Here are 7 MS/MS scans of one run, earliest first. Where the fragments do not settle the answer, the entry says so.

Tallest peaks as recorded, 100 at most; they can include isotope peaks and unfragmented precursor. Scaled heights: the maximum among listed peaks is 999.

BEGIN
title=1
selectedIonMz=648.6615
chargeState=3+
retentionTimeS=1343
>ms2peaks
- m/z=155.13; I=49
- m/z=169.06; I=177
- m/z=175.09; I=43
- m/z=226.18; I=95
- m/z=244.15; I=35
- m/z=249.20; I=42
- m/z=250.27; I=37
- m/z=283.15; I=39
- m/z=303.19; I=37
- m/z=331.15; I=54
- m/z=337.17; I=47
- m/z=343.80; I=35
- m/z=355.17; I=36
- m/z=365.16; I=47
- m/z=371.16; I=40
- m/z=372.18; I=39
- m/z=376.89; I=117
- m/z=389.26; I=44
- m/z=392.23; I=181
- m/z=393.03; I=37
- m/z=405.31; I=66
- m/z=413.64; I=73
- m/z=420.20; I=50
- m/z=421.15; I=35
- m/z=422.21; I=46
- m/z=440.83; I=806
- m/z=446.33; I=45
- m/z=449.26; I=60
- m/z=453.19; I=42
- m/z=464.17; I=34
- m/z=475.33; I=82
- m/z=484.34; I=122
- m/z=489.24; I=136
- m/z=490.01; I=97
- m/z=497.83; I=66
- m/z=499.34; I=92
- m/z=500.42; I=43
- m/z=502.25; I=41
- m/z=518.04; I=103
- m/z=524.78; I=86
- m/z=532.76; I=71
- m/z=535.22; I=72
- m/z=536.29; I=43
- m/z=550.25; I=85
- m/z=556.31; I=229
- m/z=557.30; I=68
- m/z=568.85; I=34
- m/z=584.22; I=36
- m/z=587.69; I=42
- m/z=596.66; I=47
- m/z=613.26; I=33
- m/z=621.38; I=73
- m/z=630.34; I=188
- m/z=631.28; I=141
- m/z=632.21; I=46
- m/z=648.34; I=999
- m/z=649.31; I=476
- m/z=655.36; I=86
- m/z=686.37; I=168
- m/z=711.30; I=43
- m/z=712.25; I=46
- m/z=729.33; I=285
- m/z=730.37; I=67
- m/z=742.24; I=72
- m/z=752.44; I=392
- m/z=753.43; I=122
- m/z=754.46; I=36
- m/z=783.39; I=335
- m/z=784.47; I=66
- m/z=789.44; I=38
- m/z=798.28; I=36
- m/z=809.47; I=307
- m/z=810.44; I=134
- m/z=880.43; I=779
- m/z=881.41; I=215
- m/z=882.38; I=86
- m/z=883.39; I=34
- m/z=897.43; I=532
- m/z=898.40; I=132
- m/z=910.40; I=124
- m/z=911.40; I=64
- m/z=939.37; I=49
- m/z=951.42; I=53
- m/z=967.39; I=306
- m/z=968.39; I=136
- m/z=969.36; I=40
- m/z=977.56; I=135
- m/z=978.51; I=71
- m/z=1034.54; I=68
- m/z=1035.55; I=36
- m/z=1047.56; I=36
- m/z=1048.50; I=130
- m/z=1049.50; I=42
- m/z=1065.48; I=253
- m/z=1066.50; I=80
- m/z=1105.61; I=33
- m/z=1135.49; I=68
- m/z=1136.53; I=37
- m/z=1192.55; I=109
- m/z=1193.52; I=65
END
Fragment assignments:
175.09	y1
303.19	y3
499.34	y5
556.31	y6
655.36	y7
752.44	y8
376.89	y8²⁺
809.47	y9
405.31	y9²⁺
880.43	y10
440.83	y10²⁺
977.56	y11
489.24	y11²⁺
1034.54	y12
518.04	y12²⁺
1105.61	y13
630.34	y15²⁺
584.22	b6
742.24	b8
420.20	b9²⁺
910.40	b10
967.39	b11
484.34	b11²⁺
532.76	b12²⁺
1135.49	b13
1192.55	b14
475.33	b11-H2O²⁺
557.30	y6 13C
753.43	y8 13C
810.44	y9 13C
881.41	y10 13C
911.40	b10 13C
968.39	b11 13C
978.51	y11 13C
1035.55	y12 13C
1136.53	b13 13C
1193.52	b14 13C
Candidate: SGD(-18.01)RGETGPAGPAGPVGPVGAR, probability 50%; alternatively SGDRGE(-18.01)TGPAGPAGPVGPVGAR, probability 15%; alternatively S(-18.01)GDRGETGPAGPAGPVGPVGAR, probability 15%; alternatively SGDRGET(-18.01)GPAGPAGPVGPVGAR, probability 5%
These differ only in where the modification sits.
Observed mass: 1942.963 Da

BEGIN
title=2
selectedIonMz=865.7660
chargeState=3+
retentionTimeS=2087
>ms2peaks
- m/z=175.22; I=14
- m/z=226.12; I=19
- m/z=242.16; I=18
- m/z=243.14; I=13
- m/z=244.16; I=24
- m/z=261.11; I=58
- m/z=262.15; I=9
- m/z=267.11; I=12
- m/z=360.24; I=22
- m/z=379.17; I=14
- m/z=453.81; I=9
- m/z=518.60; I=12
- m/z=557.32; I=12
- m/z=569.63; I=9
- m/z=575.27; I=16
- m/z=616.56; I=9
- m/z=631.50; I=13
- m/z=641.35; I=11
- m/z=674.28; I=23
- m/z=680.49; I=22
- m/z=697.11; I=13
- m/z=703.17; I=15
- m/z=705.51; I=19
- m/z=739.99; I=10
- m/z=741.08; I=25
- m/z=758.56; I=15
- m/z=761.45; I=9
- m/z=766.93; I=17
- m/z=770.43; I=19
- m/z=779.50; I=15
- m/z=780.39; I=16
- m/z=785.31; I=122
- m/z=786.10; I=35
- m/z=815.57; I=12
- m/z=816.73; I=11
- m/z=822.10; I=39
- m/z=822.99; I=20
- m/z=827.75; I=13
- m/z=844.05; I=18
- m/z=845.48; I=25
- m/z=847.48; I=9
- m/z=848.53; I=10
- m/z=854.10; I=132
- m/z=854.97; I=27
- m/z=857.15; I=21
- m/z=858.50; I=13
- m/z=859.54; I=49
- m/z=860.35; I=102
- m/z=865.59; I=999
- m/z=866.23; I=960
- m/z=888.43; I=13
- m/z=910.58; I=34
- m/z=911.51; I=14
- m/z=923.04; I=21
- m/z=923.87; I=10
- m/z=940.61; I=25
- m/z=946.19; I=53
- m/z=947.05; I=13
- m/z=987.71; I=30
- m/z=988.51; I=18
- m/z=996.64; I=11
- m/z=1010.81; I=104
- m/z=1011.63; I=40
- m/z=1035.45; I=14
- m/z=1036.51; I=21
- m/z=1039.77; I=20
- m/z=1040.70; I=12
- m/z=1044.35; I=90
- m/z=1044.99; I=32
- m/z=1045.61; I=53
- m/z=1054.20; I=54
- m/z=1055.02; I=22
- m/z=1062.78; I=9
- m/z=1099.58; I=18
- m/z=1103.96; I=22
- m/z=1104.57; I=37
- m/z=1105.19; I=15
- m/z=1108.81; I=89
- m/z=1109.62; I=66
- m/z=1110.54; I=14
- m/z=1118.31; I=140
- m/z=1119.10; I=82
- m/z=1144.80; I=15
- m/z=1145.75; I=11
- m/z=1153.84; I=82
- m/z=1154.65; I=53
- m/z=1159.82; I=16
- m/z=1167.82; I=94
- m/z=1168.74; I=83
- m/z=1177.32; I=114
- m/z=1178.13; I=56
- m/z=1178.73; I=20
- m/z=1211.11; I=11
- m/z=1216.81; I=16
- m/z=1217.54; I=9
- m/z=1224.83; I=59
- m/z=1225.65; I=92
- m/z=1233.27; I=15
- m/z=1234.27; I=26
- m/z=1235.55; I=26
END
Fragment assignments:
261.11	y2
360.24	y3
575.27	y5
888.43	y8
680.49	y12²⁺
780.39	y14²⁺
1035.45	b8
1235.55	b10
854.10	b14²⁺
569.63	b14³⁺
910.58	b15²⁺
946.19	b16²⁺
1010.81	b17²⁺
1054.20	b18²⁺
1118.31	b19²⁺
1167.82	b20²⁺
1224.83	b21²⁺
244.16	y2-NH3
557.32	y5-H2O
1217.54	b10-H2O
242.16	a2
859.54	parent-H2O³⁺
Candidate: RIQHELEEAEERADIAESQVNK at M+1, probability 85%
Explained intensity: 19%
Observed mass: 2594.276 Da (M+1 peak)
Order not fixed by the main ion series: R1-E8, A9-E10, E11-D14

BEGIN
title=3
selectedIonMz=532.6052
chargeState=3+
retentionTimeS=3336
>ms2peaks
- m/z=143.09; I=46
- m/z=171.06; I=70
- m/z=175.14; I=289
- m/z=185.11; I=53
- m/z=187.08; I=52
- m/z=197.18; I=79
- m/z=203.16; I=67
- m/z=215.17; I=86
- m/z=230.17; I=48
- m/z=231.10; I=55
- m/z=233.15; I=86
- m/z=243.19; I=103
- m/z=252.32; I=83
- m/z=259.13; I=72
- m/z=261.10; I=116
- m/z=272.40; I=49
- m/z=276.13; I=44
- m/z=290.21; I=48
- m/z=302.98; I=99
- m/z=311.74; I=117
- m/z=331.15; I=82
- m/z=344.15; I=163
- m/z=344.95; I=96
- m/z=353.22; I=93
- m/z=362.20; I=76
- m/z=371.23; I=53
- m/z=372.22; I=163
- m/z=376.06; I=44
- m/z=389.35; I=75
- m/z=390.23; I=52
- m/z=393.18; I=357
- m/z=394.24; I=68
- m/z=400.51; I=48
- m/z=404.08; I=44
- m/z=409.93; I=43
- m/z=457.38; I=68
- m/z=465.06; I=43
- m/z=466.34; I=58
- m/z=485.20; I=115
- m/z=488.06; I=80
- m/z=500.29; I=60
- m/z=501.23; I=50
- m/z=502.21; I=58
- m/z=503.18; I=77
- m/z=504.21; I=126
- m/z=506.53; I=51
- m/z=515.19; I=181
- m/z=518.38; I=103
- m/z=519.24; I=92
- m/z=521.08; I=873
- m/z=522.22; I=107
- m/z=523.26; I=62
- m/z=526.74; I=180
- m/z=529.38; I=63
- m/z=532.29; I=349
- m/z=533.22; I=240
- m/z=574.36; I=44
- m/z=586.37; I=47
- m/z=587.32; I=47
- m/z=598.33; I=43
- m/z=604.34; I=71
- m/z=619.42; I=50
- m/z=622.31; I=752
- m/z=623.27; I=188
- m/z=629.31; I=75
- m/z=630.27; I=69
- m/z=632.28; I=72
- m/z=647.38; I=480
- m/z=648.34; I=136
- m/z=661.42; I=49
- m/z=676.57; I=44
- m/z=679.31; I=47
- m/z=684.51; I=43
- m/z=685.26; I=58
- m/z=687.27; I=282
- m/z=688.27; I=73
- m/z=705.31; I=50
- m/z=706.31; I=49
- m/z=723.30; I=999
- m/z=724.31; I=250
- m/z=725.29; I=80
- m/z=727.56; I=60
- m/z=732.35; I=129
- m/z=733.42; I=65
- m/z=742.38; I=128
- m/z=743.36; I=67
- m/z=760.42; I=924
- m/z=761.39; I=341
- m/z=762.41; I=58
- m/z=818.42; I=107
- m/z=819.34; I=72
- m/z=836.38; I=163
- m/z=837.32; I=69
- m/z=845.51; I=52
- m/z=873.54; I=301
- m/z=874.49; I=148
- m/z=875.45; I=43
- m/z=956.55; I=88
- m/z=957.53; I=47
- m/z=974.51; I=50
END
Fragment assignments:
175.14	y1
290.21	y2
393.18	y3
521.08	y4
261.10	y4²⁺
622.31	y5
311.74	y5²⁺
723.30	y6
362.20	y6²⁺
836.38	y7
276.13	b2
389.35	b3
518.38	b4
647.38	b5
760.42	b6
873.54	b7
974.51	b8
503.18	y4-H2O
504.21	y4-NH3
353.22	y6-H2O²⁺
818.42	y7-H2O
259.13	b2-NH3
371.23	b3-H2O
500.29	b4-H2O
629.31	b5-H2O
742.38	b6-H2O
956.55	b8-H2O
526.74	parent-H2O³⁺
394.24	y3 13C
522.22	y4 13C
623.27	y5 13C
648.34	b5 13C
724.31	y6 13C
743.36	b6-H2O 13C
761.39	b6 13C
837.32	y7 13C
874.49	b7 13C
Candidate: KFLEELLTTQCDR, probability 99%
Explained intensity: 62%
Observed mass: 1594.794 Da
Order not fixed by the main ion series: K1-F2

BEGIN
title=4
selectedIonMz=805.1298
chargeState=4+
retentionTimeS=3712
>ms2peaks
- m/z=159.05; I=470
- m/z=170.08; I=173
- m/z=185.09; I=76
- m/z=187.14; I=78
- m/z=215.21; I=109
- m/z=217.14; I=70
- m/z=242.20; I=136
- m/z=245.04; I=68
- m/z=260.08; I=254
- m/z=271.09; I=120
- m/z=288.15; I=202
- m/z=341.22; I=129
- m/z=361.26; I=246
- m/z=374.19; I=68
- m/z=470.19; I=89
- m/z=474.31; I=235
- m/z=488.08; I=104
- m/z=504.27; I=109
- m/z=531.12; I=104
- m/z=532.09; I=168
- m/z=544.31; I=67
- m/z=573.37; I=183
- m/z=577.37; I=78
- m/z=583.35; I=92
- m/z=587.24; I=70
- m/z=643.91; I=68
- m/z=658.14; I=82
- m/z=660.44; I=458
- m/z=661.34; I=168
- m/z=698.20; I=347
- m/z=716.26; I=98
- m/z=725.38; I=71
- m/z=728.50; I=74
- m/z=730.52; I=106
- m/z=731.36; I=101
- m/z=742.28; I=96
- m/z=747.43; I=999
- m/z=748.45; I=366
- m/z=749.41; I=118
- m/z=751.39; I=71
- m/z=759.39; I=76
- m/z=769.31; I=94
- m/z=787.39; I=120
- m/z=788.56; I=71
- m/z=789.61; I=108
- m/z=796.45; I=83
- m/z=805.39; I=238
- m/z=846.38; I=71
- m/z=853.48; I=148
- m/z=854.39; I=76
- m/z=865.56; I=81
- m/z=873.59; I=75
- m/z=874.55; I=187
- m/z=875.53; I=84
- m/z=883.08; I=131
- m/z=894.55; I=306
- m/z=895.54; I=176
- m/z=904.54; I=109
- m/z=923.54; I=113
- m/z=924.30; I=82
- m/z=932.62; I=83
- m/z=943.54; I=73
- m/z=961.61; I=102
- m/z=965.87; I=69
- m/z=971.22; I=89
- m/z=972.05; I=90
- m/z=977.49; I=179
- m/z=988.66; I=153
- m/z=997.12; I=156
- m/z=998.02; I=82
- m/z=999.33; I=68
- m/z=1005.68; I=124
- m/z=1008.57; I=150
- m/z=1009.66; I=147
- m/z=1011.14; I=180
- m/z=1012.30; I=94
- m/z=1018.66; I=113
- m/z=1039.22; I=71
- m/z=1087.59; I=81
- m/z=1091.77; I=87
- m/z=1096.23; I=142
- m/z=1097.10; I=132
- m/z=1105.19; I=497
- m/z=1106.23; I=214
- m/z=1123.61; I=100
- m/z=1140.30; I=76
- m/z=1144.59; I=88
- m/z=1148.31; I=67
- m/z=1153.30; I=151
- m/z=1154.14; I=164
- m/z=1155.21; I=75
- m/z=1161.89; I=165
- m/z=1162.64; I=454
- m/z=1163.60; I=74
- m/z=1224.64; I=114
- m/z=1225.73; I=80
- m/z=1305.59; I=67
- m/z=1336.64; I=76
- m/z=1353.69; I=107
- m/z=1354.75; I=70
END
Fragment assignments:
361.26	y3
474.31	y4
573.37	y5
660.44	y6
747.43	y7
374.19	y7²⁺
894.55	y8
1008.57	y9
1123.61	y10
1224.64	y11
1353.69	y12
943.54	y25³⁺
1011.14	y27³⁺
288.15	b2
504.27	b4
883.08	b15²⁺
932.62	b16²⁺
997.12	b17²⁺
1105.19	b19²⁺
242.20	y2-H2O
1336.64	y12-NH3
923.54	b16-H2O²⁺
260.08	a2 or y2
159.05	immonium W
661.34	y6 13C
748.45	y7 13C
895.54	y8 13C
1225.73	y11 13C
1354.75	y12 13C
Candidate: WTTDGSEIKTDEHYTVETDNFSSVLTIK at M+1, probability 30%; alternatively WTTDGSEIKTDEHYTVETDN(+0.98)FSSVLTIK, probability 25%
A deamidated peptide is hard to tell from a heavier isotope of the unmodified one.
Observed mass: 3216.490 Da (M+1 peak)

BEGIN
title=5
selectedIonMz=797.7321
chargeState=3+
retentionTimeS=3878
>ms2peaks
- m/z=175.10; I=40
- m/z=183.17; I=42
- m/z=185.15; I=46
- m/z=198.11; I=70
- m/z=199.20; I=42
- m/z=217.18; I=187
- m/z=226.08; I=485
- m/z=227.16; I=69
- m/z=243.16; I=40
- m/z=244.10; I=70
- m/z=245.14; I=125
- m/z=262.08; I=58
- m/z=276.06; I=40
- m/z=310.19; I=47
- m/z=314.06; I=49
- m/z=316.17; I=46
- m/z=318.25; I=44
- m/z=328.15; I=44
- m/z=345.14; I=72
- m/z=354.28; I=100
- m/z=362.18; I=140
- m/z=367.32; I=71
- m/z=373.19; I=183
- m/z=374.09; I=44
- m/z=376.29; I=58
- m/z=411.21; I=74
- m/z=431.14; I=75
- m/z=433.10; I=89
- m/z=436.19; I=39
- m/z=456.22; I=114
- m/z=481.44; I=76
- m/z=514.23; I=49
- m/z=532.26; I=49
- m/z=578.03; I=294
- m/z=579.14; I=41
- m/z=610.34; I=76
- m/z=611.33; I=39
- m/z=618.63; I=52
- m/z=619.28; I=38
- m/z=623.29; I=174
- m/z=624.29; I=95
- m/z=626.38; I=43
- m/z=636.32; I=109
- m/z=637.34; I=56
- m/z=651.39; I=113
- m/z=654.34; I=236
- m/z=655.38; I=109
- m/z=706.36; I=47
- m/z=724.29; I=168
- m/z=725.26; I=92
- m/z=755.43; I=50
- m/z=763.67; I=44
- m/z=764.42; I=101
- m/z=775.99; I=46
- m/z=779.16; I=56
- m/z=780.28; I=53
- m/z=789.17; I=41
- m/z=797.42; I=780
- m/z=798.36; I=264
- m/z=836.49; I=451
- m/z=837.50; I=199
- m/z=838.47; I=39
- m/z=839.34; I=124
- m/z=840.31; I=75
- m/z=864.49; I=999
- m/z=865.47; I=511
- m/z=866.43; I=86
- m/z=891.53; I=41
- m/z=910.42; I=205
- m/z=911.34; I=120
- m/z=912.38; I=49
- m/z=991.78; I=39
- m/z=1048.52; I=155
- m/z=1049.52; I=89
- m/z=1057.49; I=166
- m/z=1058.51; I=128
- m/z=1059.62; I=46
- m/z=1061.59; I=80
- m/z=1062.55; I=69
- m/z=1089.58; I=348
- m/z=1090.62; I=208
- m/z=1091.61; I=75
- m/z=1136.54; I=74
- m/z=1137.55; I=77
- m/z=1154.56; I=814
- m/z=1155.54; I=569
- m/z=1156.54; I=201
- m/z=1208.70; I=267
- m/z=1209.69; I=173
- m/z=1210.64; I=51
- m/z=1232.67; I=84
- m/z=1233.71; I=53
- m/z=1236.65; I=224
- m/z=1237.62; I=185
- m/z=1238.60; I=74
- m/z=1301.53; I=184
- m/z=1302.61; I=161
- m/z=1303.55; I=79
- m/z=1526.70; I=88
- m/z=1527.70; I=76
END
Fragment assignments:
411.21	y3
623.29	y5
724.29	y6
839.34	y7
910.42	y8
1057.49	y9
1154.56	y10
578.03	y10²⁺
1301.53	y11
651.39	y11²⁺
764.42	y13²⁺
456.22	b4
654.34	b6
376.29	b7²⁺
864.49	b8
481.44	b9²⁺
619.28	b11²⁺
706.36	y6-H2O
1136.54	y10-H2O
636.32	b6-H2O
610.34	b11-H2O²⁺
626.38	a6
836.49	a8
655.38	b6 13C
725.26	y6 13C
840.31	y7 13C
865.47	b8 13C
911.34	y8 13C
1058.51	y9 13C
1155.54	y10 13C
1302.61	y11 13C
Candidate: VRAEPTPLPQ(+0.98)FPFADTPDTYK, probability 80%; alternatively VRAEPTPLPQFPFADTPDTYK at M+1, probability 10%
Observed mass: 2390.174 Da

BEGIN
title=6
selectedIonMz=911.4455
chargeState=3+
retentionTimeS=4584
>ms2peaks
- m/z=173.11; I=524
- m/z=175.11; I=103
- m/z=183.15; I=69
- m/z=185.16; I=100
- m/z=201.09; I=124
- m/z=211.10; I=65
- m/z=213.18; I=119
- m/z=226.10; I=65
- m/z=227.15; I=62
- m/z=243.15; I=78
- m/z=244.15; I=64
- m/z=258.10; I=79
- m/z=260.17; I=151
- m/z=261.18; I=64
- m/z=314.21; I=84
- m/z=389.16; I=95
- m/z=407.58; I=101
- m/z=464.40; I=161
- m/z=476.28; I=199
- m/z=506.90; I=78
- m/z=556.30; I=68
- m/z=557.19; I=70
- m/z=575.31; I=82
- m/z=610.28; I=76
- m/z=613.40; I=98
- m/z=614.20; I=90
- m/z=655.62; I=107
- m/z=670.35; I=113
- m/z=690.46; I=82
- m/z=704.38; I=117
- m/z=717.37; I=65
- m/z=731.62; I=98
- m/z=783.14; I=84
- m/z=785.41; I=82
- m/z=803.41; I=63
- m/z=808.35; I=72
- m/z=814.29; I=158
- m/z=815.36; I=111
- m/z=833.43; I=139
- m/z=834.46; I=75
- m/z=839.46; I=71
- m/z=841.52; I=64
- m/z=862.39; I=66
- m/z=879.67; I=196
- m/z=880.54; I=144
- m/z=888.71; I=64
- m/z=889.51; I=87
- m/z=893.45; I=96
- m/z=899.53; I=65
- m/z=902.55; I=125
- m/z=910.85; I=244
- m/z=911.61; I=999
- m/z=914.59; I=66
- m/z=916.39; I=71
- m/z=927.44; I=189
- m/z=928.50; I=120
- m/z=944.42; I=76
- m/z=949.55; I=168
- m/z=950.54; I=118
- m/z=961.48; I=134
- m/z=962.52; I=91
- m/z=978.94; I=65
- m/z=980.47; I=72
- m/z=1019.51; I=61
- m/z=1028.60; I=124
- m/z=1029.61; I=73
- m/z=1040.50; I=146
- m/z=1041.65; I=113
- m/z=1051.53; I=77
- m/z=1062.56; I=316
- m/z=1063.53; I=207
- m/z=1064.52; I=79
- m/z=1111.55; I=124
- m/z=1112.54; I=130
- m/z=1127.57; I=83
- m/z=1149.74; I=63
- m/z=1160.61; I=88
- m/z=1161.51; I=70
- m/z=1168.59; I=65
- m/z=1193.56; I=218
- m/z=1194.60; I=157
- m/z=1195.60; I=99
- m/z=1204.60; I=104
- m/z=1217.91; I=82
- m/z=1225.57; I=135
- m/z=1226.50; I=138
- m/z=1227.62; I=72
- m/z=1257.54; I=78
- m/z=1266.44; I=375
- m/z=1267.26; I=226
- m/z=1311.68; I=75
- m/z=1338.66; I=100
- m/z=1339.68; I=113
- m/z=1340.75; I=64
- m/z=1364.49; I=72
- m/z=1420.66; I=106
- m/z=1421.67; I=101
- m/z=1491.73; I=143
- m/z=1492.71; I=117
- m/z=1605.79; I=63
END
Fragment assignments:
260.17	y2
389.16	y3
476.28	y4
575.31	y5
704.38	y6
833.43	y7
1063.53	y9
1194.60	y10
1605.79	y15
803.41	y15²⁺
1028.60	y19²⁺
1160.61	y21²⁺
1266.44	y23²⁺
201.09	b2
1127.57	b10
1311.68	b12
243.15	y2-NH3
944.42	y8-H2O
183.15	b2-H2O
173.11	a2
834.46	y7 13C
1064.52	y9 13C
1195.60	y10 13C
Candidate: SIPDTYAEHLIAGGLMTQ(+0.98)EEVSEIK, probability 80%
Observed mass: 2731.315 Da

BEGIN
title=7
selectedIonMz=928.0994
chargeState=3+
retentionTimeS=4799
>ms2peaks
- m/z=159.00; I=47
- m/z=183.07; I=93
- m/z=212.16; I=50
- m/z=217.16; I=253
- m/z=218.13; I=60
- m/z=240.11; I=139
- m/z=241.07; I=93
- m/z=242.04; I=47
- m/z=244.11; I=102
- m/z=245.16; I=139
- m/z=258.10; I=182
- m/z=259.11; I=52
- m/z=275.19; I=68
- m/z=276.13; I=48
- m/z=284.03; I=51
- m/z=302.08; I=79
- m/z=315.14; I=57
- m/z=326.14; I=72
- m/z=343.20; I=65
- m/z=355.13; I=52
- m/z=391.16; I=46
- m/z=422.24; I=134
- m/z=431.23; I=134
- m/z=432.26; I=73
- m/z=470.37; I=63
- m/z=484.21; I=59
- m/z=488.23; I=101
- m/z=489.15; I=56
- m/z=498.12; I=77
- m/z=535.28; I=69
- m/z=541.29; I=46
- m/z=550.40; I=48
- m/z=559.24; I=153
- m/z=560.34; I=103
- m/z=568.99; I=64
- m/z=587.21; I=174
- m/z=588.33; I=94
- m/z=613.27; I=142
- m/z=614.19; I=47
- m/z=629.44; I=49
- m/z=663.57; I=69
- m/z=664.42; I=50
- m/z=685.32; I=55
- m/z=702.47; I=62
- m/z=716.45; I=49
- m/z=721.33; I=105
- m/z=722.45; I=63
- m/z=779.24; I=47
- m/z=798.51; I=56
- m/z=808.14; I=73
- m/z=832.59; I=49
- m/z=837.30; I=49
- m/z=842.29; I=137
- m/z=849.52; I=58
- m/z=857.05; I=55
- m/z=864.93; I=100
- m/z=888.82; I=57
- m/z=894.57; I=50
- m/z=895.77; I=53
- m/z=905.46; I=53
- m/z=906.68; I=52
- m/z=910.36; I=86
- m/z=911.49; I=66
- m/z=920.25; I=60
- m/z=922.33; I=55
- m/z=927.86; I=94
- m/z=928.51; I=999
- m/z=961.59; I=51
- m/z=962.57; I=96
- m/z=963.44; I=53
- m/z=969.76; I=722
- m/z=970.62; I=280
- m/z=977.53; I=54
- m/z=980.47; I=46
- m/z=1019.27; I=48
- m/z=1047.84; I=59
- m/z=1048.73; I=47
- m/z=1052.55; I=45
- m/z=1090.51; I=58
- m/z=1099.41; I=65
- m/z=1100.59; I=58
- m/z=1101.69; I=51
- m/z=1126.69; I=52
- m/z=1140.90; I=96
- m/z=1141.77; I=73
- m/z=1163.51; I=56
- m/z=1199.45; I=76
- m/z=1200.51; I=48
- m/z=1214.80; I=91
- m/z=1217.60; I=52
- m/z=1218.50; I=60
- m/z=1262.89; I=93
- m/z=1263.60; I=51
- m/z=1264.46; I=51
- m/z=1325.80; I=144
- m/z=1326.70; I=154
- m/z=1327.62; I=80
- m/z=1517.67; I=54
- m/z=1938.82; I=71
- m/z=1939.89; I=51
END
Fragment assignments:
275.19	y2
422.24	y3
535.28	y4
721.33	y5
1326.70	y10
864.93	y14²⁺
1938.82	y16
969.76	y16²⁺
1047.84	y18²⁺
1140.90	y20²⁺
1214.80	y21²⁺
1263.60	y22²⁺
258.10	b2
355.13	b3
559.24	b5
910.36	b17²⁺
798.51	y13-H2O²⁺
240.11	b2-H2O
484.21	b4-H2O
541.29	b5-H2O
159.00	immonium W
722.45	y5 13C
1327.62	y10 13C
1939.89	y16 13C
Candidate: EQPFGEGVPLDGDDPEHIQ(+0.98)WIFQK, probability 25%
Observed mass: 2781.276 Da

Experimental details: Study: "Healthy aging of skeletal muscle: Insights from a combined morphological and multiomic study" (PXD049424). Sample origin: Homo sapiens. Cryosections lysed in SDS buffer with sonication, reduced (TCEP), alkylated (IAA), S-Trap trypsin digestion; nano-LC C18 120 min gradient, DIA acquisition on Orbitrap with iRT standards; MaxQuant library-based LFQ. Recorded for this sample: material: skeletal muscle biopsy; clinical group: healthy (no neuromuscular disorder); extract: whole tissue protein lysate, tryptic digest. The enzyme used for digestion was trypsin. Measured on Orbitrap Fusion Lumos (HCD). Fragment masses are of low resolution, good to about 0.5 m/z.